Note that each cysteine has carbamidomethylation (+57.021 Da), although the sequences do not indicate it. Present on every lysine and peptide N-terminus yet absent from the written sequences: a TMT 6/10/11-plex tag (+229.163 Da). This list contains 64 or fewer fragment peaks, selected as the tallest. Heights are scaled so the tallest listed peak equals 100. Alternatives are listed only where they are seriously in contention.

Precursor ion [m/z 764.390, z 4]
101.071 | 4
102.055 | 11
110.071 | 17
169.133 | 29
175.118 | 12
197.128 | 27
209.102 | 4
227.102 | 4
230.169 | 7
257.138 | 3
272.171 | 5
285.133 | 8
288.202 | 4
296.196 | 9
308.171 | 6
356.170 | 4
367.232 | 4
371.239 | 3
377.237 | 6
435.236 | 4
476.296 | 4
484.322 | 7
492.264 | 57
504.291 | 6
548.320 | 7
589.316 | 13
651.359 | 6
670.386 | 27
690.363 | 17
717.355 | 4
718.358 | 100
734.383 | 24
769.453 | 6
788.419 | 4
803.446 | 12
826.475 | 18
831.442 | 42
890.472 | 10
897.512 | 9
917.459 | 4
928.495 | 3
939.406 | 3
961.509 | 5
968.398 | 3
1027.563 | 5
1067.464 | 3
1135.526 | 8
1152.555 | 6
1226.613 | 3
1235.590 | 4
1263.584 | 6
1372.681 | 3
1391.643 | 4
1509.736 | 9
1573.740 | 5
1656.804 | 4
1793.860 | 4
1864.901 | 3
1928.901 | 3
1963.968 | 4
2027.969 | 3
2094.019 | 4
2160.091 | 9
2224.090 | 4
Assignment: FDPEIPVVAHFHEW[+31.9898]QAGVGEIM[+15.9949]LR
Reliability: 85%
Also possible: something else (prob. 15%)
Calculated mass: 3053.5272 Da
Share of listed intensity explained: 92%
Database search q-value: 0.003
Source protein: Glycogen [starch] synthase (NEMVEDRAFT_v1g164483, A7RZD4)
Position in protein: 159-182
Species: Nematostella vectensis
Observed mass: 3053.531 Da
Order taken from the database: A9-F11, H12-Q15, G17-V18, G19-E20
Marked peaks:
* 718.36 = b4+
* 492.26 = b2+
* 831.44 = b5+
* 169.13 = internal-PV-CO
* 670.39 = y6-CH4SO+
* 197.13 = internal-PV
* 734.38 = y6+
* 826.48 = y8-CH4SO+
* 110.07 = Imm-H
* 690.36 = a4+
* 589.32 = b3+
* 803.45 = a5+
* 175.12 = y1+
* 102.06 = Imm-E
* 890.47 = y8+
* 1509.74 = y13-CH4SO+
* 296.20 = internal-PVV
* 897.51 = y9-CH4SO+
* 2160.09 = y19-CH4SO+
* 285.13 = internal-HF
* 230.17 = tag ion
* 548.32 = y4+
* 484.32 = y4-CH4SO+
* 377.24 = b1+
* 504.29 = internal-PVVAH
* 651.36 = internal-PVVAHF
* 308.17 = internal-VAH
* 1152.56 = b18-NH3++
* 769.45 = y7-CH4SO+
* 961.51 = y9+
* 1027.56 = b7+
* 1573.74 = y13+
* 367.23 = internal-PVVA
* 2224.09 = y19+
* 1963.97 = y17-CH4SO+
* 101.07 = Imm-Q
* 1656.80 = y14-CH4SO+
* 356.17 = internal-AHF
* 227.10 = internal-PE
* 717.36 = y6-NH3+
* 2094.02 = b15+
* 209.10 = internal-AH
* 288.20 = y2+
* 1793.86 = y15-CH4SO+
* 435.24 = y3+
* 1864.90 = y16-CH4SO+
* 1372.68 = y12-CH4SO+
* 928.50 = b6+
* 257.14 = internal-HF-CO
* 1928.90 = y16+
* 2027.97 = y17+
* 371.24 = y3-CH4SO+

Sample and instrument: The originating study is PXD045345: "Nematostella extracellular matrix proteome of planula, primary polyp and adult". Source organism: Nematostella vectensis. Recorded for this sample: material: decellularized mesoglea (extracellular matrix). The digesting enzyme was trypsin. Instrument for these spectra: Q Exactive.